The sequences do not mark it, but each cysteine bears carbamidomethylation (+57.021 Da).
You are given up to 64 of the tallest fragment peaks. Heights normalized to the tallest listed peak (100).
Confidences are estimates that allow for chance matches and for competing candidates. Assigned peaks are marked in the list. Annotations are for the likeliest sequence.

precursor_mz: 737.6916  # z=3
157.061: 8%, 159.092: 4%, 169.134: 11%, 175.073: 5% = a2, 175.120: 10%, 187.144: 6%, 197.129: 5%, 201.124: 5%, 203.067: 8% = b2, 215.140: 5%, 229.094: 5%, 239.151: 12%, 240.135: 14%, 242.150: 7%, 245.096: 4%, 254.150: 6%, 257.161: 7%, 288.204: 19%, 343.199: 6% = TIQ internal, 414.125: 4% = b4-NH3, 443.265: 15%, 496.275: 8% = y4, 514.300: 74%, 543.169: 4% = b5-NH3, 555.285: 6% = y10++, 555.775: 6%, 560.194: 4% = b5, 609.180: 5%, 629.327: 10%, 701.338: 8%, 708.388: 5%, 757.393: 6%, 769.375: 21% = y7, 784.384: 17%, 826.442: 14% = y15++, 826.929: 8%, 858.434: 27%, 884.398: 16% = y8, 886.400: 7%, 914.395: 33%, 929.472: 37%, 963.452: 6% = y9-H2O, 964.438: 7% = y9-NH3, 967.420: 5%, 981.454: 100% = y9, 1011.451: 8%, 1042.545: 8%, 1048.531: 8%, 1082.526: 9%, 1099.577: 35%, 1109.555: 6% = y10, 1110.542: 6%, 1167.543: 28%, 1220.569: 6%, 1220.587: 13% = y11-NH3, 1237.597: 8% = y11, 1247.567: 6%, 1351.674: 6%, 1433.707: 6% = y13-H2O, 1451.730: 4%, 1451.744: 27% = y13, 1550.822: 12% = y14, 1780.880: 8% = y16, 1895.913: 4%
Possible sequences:
- SDNNETVTIQKPN[Deamidated]GSETTFK, probability 99%
Modifications: deamidation on N13
Monoisotopic mass: 2210.0339 Da
Explained intensity: 36%
Cleavages seen: 11 of 19
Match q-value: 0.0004
From protein: Uncharacterized protein (SMACR_03071, A0A8S8ZSQ3)
Protein positions: 39-58
Measured neutral mass: 2210.053 Da

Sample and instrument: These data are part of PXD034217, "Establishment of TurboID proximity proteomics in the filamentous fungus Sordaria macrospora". Sample source (organism): Sordaria macrospora. Sample conditions: material: mycelium; medium: Sordaria Westergaard's medium with 50 nM biotin and 40 mg/L arginine; time: 4 days growth; treatment: biotin boost 10 µM, 30 min; extract: biotin affinity purification (Strep-Tactin). Digest: trypsin. Data were collected on Q Exactive HF. Fragment m/z values are singly charged equivalents where a charge could be assigned, and as recorded otherwise.